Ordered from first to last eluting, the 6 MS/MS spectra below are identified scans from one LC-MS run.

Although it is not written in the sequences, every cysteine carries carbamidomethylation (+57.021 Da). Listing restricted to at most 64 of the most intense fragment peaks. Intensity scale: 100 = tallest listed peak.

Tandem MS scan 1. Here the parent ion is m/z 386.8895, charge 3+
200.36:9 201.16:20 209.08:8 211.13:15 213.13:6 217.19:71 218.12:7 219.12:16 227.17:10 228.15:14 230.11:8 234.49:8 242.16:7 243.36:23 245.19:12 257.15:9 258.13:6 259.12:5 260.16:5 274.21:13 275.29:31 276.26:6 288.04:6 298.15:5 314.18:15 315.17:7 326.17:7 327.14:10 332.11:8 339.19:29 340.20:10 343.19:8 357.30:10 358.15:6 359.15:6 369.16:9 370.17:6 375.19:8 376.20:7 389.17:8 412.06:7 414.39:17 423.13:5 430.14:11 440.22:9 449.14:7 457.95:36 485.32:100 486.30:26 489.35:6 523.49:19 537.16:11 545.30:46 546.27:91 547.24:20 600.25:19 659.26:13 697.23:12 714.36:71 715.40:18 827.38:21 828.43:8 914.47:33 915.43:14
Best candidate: IMSLNDPLKK (confidence 99%)
Identified fragments:
217.19  a2
243.36  y4++
245.19  b2
257.15  y2-H2O
275.29  y2
314.18  b3-H2O
332.11  b3
414.39  y7++
457.95  y8++
485.32  y4
486.30  y4 13C
523.49  y9++
600.25  y5
714.36  y6
715.40  y6 13C
827.38  y7
828.43  y7 13C
914.47  y8
915.43  y8 13C

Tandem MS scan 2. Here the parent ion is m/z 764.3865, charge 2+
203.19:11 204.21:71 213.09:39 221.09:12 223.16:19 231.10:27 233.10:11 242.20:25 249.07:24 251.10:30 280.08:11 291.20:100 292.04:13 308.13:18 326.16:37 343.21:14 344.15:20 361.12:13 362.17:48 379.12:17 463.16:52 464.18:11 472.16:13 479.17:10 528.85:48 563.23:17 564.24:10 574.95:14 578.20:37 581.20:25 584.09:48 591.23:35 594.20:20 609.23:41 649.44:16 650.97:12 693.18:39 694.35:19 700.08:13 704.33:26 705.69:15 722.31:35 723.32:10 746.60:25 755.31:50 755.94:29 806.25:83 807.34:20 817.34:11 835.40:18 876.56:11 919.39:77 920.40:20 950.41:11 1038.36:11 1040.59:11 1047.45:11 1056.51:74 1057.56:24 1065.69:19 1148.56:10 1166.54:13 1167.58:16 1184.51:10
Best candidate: ETLQHLLDDTASGK (confidence 99%)
Identified fragments:
204.21  y2
213.09  b2-H2O
231.10  b2
291.20  y3
326.16  b3-H2O
344.15  b3
362.17  y4
463.16  y5
464.18  y5 13C
472.16  b4
528.85  y10++
578.20  y6
581.20  a5
591.23  b5-H2O
609.23  b5
649.44  y12++
693.18  y7
700.08  y13++
704.33  b6-H2O
722.31  b6
723.32  b6 13C
755.31  parent-H2O++
806.25  y8
807.34  y8 13C
817.34  b7-H2O
835.40  b7
919.39  y9
920.40  y9 13C
950.41  b8
1047.45  b9-H2O
1056.51  y10
1057.56  y10 13C
1148.56  b10-H2O
1166.54  b10
1184.51  y11

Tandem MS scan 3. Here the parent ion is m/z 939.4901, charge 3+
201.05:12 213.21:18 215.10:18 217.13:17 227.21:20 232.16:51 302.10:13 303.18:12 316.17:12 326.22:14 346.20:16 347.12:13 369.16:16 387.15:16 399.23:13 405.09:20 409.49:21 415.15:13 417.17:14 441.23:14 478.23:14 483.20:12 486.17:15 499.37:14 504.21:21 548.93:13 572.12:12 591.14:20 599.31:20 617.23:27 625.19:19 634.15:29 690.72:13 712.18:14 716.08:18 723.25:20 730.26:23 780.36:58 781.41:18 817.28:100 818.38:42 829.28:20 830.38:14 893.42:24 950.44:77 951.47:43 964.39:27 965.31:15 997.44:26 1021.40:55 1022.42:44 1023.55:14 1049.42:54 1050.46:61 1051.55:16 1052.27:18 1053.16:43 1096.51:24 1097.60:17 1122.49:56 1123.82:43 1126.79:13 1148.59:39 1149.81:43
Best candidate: KLLQENGVDVIGISEVTGFPEIMDGR (confidence 99%)
Identified fragments:
232.16  y2
347.12  y3
478.23  y4
483.20  b4
499.37  b9++
548.93  b10++
591.14  y5
817.28  y7
818.38  y7 13C
964.39  y8
965.31  y8 13C
997.44  b9
1021.40  y9
1022.42  y9 13C
1049.42  b20++
1096.51  b10
1097.60  b10 13C
1122.49  y10

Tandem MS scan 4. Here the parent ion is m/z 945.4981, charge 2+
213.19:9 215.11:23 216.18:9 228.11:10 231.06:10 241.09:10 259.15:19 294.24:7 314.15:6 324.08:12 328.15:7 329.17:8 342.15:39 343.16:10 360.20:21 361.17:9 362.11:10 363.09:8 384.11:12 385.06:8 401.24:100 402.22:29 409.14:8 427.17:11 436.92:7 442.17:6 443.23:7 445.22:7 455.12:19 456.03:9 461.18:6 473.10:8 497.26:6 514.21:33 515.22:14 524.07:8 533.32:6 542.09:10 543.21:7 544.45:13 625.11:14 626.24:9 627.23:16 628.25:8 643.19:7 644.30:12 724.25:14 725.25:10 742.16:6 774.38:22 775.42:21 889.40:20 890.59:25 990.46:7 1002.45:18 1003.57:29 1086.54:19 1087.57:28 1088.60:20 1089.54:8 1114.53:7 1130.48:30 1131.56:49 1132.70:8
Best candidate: EETLSTVQLDFLLPER (confidence 99%)
Identified fragments:
231.06  a2
241.09  b2-H2O
259.15  b2
342.15  b3-H2O
360.20  b3
384.11  y3-NH3
401.24  y3
402.22  y3 13C
445.22  a4
455.12  b4-H2O
473.10  b4
497.26  y4-NH3
514.21  y4
515.22  y4 13C
542.09  b5-H2O
627.23  y5
628.25  y5 13C
643.19  b6-H2O
742.16  b7-H2O
774.38  y6
889.40  y7
1002.45  y8
1130.48  y9

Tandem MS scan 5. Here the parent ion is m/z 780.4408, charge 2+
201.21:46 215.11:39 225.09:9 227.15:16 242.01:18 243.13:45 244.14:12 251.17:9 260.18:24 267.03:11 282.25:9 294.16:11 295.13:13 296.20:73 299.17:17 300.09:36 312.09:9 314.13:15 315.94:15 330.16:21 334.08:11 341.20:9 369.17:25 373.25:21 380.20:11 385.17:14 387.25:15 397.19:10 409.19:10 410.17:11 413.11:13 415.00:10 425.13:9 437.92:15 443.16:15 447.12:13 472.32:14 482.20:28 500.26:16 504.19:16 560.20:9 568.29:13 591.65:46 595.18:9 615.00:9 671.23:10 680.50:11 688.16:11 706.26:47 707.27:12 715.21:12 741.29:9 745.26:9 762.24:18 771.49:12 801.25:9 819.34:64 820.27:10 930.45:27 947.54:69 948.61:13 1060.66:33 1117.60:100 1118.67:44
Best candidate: LSLEGLQLDSMLLK (confidence 99%)
Identified fragments:
201.21  b2
260.18  y2
296.20  b3-H2O
314.13  b3
373.25  y3
410.17  y7++
425.13  b4-H2O
443.16  b4
472.32  a5
482.20  b5-H2O
500.26  b5
504.19  y4
595.18  b6-H2O
680.50  y12++
706.26  y6
707.27  y6 13C
741.29  b7
771.49  parent-H2O++
819.34  y7
820.27  y7 13C
930.45  y8-NH3
947.54  y8
948.61  y8 13C
1060.66  y9
1117.60  y10
1118.67  y10 13C

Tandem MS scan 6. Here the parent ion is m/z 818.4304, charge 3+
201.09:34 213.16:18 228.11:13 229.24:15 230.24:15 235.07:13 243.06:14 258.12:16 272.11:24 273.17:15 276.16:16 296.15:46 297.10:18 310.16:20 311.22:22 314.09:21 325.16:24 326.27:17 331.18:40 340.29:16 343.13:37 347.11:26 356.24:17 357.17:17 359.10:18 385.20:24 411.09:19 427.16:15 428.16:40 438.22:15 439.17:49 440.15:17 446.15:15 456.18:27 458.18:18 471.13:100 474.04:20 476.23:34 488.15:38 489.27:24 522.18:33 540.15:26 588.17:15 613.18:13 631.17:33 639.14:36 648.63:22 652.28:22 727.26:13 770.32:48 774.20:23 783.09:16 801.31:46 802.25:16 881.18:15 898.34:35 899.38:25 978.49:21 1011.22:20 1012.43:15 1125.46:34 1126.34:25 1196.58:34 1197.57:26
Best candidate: LSLAAPVLETVYANLQMYEAEK (confidence 99%)
Identified fragments:
201.09  b2
258.12  y2-H2O
276.16  y2
296.15  b3-H2O
314.09  b3
347.11  y3
357.17  a4
385.20  b4
438.22  b5-H2O
456.18  b5
458.18  y4-H2O
476.23  y4
639.14  y5
652.28  b7
770.32  y6
898.34  y7
899.38  y7 13C
1125.46  y9
1126.34  y9 13C
1196.58  y10
1197.57  y10 13C

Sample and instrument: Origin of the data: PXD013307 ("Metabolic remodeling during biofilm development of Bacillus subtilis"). Sample from Bacillus subtilis subsp. subtilis NCIB 3610 = ATCC 6051 = DSM 10. Enzyme used for proteolysis: trypsin. The fragments were produced by HCD. Low-resolution MS/MS; allow 0.5 m/z on fragment masses.